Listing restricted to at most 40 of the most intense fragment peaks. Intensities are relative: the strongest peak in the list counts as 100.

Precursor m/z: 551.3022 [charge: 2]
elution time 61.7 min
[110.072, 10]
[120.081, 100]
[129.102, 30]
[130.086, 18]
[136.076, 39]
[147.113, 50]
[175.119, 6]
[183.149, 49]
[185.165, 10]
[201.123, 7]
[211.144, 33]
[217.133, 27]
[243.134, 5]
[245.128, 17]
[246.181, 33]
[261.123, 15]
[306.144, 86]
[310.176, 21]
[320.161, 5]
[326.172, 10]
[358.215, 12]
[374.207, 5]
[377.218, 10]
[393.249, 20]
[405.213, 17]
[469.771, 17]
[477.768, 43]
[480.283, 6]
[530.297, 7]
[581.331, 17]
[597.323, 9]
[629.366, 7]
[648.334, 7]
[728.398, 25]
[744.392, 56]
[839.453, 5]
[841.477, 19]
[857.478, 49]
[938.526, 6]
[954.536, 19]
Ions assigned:
* 120.081 = Imm-F
* 129.102 = y1-H2O
* 130.086 = y1-NH3
* 136.076 = Imm-Y
* 147.113 = y1
* 261.123 = b2
* 310.176 = y2
* 320.161 = internal FTA
* 374.207 = b3
* 477.768 = y8++
* 480.283 = y4
* 581.331 = y5
* 728.398 = y6
* 841.477 = y7
* 954.536 = y8
Proposed sequence: FP(ox)LFTAVYK (confidence 0.60); alternatively other (confidence 0.40)
Precursor neutral mass: 1100.590 Da

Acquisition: The study's record names Homo sapiens and Mus musculus. Experimental condition: strain: C57BL/6; material: cerebellum; genotype: wild type; extract: whole tissue lysate (8 M urea); method: Orbitrap Exploris 480. The enzyme used for digestion was trypsin. Peptide fragmentation: HCD.